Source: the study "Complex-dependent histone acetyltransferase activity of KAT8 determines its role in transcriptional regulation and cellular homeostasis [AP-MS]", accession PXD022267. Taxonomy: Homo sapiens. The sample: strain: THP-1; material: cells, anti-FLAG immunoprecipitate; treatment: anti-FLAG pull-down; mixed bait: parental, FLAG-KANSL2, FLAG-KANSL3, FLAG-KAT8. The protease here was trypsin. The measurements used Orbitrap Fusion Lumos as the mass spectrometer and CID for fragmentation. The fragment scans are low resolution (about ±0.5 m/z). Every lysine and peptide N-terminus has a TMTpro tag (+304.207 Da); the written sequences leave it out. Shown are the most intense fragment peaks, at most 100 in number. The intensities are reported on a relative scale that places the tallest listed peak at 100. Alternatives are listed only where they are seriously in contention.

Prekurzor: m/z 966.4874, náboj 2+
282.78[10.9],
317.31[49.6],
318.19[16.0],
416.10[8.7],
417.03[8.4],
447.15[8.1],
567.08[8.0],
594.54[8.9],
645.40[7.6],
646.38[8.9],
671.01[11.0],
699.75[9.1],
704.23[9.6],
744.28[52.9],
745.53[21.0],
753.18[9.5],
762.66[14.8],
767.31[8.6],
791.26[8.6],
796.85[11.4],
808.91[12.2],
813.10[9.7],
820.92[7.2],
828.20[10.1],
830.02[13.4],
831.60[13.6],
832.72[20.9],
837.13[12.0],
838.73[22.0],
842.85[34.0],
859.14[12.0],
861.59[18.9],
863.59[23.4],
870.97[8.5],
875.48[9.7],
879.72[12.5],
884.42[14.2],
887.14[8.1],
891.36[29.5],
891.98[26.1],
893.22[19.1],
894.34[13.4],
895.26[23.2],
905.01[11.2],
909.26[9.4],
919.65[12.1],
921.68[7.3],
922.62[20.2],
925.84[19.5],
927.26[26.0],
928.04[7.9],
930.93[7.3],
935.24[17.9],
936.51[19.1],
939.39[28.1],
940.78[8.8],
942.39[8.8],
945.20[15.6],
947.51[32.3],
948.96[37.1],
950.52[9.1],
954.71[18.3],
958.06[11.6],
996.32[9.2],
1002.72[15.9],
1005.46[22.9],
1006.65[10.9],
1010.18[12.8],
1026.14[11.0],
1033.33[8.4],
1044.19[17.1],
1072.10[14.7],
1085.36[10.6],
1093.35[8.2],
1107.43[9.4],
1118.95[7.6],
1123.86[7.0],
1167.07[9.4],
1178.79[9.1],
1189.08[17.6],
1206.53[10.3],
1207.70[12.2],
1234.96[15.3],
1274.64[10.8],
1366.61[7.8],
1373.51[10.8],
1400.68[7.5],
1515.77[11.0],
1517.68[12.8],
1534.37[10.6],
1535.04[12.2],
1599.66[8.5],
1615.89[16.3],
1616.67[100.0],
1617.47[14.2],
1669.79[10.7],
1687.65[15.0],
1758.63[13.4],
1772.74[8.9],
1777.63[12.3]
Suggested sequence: LNLVSSSSDGTC[Trioxidation]VAAR
Match probability: 35%
Other contenders: nothing close
Peak assignments: y3 317.31; y4 416.10; y5 567.08; y9 927.26; y14 1400.68; b3 645.40; b4 744.28; b5 831.60; b7 1005.46; b9 1207.70; y9-H2O 909.26; y10-H2O 996.32; b7 M+1 1006.65